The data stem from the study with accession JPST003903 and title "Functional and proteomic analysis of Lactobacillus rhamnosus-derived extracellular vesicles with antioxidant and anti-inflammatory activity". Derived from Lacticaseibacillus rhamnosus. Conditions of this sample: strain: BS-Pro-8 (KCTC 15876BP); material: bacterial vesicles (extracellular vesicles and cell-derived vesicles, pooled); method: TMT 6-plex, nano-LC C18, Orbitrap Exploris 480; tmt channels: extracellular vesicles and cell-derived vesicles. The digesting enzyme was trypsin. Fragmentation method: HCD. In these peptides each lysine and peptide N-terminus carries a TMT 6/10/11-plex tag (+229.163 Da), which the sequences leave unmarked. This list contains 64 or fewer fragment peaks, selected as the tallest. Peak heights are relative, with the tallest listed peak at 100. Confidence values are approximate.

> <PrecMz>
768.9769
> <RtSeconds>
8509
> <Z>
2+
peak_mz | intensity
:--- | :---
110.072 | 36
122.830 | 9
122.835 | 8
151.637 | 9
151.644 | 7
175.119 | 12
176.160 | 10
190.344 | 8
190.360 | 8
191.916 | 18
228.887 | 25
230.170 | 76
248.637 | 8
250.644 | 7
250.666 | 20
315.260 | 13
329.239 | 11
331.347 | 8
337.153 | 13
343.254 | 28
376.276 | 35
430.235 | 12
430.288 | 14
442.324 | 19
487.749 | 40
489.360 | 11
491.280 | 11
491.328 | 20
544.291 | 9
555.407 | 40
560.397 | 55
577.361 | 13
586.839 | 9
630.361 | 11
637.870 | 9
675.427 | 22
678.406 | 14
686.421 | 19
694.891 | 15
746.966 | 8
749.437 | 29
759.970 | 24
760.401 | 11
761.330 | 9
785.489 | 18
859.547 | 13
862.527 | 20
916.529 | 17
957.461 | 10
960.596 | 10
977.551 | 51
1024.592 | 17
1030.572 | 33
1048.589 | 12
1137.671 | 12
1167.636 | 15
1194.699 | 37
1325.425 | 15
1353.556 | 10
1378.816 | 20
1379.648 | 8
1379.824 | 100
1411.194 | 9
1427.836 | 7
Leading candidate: LSFTALN[Deamidated]ALK
Estimated confidence: 99%
Mods: deamidation on N7
Calculated mass: 1535.9329 Da
Error: +4.1 ppm
Explained intensity: 42%
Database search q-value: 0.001
Protein's organism: Lacticaseibacillus rhamnosus
Labelled peaks: 230.170 = intact tag, 315.260 = a_1, 343.254 = b_1, 376.276 = y_1, 430.288 = b_2, 489.360 = y_2, 560.397 = y_3, 577.361 = b_3, 675.427 = y_4, 678.406 = b_4, 749.437 = b_5, 759.970 = p-H2O(2+), 859.547 = y_6, 862.527 = b_6, 960.596 = y_7, 977.551 = b_7, 1030.572 = b_8-H2O, 1048.589 = b_8, 1194.699 = y_9